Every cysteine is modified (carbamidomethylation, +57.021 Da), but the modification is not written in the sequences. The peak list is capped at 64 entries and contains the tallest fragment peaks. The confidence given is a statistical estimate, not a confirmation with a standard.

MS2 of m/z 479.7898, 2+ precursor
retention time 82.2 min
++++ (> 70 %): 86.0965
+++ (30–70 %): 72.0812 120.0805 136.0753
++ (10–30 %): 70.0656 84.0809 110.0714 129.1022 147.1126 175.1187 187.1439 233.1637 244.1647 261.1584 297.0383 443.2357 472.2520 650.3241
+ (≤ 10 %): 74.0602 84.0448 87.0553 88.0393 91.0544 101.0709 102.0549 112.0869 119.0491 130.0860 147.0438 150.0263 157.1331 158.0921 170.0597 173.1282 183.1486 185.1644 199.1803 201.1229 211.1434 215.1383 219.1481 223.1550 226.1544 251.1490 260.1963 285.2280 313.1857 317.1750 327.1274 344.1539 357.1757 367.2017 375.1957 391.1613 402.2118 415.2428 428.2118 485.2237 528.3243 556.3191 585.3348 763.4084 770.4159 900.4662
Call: LFILPGGNK (0.99)
Chemical formula: C46H75N11O11; Error: +0.3 ppm; Taxon: Schistosoma mansoni; Neutral mass: 957.565 Da; Residues the ladder does not order: L1-F2, G6-N8
Labelled peaks: 70.0656 (immonium P) | 84.0809 (immonium K-NH3) | 86.0965 (immonium L/I) | 87.0553 (immonium N) | 120.0805 (immonium F) | 129.1022 (y1-H2O) | 130.0860 (y1-NH3) | 147.1126 (y1) | 233.1637 (a2) | 261.1584 (b2) | 375.1957 (y4) | 472.2520 (y5) | 585.3348 (y6)

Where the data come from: Organism of origin: Schistosoma mansoni. Sample conditions: material: male head; time: adult, 45 days after mouse infection; sex: male. The peptides result from digestion with trypsin.